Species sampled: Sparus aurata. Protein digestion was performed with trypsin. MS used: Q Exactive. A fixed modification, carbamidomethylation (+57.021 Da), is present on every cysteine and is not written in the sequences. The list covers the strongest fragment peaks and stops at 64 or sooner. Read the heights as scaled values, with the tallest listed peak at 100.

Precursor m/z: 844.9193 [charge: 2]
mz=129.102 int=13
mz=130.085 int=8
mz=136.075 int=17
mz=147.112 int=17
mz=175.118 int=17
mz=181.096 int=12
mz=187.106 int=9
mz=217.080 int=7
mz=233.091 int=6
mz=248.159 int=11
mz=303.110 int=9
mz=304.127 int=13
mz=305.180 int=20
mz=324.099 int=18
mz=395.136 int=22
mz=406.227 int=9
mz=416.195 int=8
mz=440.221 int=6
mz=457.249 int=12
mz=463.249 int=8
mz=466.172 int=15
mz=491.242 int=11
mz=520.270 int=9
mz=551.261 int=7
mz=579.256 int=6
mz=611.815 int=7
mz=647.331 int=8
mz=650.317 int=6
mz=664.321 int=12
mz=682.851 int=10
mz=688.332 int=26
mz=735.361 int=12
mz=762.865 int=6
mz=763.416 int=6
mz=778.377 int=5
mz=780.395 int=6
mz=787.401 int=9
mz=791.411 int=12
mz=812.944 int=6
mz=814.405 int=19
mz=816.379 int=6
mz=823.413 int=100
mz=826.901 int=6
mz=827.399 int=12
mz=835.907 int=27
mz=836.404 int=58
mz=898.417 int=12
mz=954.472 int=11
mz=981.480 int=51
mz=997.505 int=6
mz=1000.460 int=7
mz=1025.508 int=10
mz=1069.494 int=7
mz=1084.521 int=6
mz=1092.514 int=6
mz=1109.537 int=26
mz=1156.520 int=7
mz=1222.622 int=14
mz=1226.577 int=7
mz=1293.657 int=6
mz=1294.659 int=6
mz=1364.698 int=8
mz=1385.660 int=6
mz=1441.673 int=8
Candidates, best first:
  RGYAR[+0.9840]SVYAGSGGTGTK: 50%
  R[+0.9840]GYARSVYAGSGGTGTK: 40%
From protein: Keratin 15 (krt94, A0A671TYG0); Protein positions: 36-52; Species: Sparus aurata; Measured neutral mass: 1687.824 Da
Fragment annotation (first sequence):
mz=129.102 int=13 y1-H2O
mz=130.085 int=8 y1-NH3
mz=136.075 int=17 imm(Y)
mz=147.112 int=17 y1
mz=175.118 int=17 none
mz=181.096 int=12 none
mz=187.106 int=9 none
mz=217.080 int=7 none
mz=233.091 int=6 none
mz=248.159 int=11 y2
mz=303.110 int=9 none
mz=304.127 int=13 none
mz=305.180 int=20 y3
mz=324.099 int=18 none
mz=395.136 int=22 none
mz=406.227 int=9 y4
mz=416.195 int=8 none
mz=440.221 int=6 none
mz=457.249 int=12 none
mz=463.249 int=8 y5
mz=466.172 int=15 none
mz=491.242 int=11 none
mz=520.270 int=9 y6
mz=551.261 int=7 none
mz=579.256 int=6 none
mz=611.815 int=7 none
mz=647.331 int=8 none
mz=650.317 int=6 none
mz=664.321 int=12 y8
mz=682.851 int=10 none
mz=688.332 int=26 none
mz=735.361 int=12 y9
mz=762.865 int=6 b16-H2O 2+
mz=763.416 int=6 a7
mz=778.377 int=5 none
mz=780.395 int=6 none
mz=787.401 int=9 none
mz=791.411 int=12 b7
mz=812.944 int=6 none
mz=814.405 int=19 none
mz=816.379 int=6 none
mz=823.413 int=100 none
mz=826.901 int=6 none
mz=827.399 int=12 none
mz=835.907 int=27 p-H2O 2+
mz=836.404 int=58 p-NH3 2+
mz=898.417 int=12 y10
mz=954.472 int=11 b8
mz=981.480 int=51 none
mz=997.505 int=6 none
mz=1000.460 int=7 none
mz=1025.508 int=10 b9
mz=1069.494 int=7 none
mz=1084.521 int=6 y12
mz=1092.514 int=6 none
mz=1109.537 int=26 none
mz=1156.520 int=7 none
mz=1222.622 int=14 none
mz=1226.577 int=7 b12
mz=1293.657 int=6 none
mz=1294.659 int=6 none
mz=1364.698 int=8 none
mz=1385.660 int=6 none
mz=1441.673 int=8 b15